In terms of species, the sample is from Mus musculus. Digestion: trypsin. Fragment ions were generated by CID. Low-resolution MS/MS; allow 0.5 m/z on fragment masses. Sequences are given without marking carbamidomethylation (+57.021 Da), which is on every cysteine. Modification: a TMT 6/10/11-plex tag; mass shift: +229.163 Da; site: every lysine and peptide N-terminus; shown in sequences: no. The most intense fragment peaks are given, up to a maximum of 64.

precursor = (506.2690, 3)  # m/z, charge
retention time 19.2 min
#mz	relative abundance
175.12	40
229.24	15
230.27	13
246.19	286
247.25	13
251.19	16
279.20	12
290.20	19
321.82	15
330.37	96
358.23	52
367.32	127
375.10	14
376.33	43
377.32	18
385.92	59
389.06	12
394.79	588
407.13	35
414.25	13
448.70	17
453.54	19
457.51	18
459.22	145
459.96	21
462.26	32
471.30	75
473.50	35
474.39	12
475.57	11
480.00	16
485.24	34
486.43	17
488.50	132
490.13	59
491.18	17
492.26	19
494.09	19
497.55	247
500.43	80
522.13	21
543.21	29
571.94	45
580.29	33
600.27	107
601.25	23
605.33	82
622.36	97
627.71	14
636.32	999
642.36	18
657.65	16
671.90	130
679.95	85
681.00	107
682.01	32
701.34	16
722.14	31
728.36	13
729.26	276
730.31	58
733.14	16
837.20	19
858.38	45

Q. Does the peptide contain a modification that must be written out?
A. No, none.

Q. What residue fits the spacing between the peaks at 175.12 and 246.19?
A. For a gap of 71.07, the match is alanine (A), with residue mass 71.04.

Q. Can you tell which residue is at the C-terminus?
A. Arginine, i.e. R.

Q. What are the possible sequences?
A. {"QLEEERQEAR": "confident, 99%"}

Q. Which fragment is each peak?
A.
175.12,y1
246.19,y2
330.37,y5++
358.23,b1
394.79,y6++
459.22,y7++
471.30,b2
485.24,y4-H2O
500.43,parent-H2O+++
580.29,y9++
600.27,b3
601.25,b3 isotope
636.32,b8++
671.90,b9++
729.26,b4
730.31,b4 isotope
858.38,b5

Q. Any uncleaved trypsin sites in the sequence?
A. n = 1; after R6.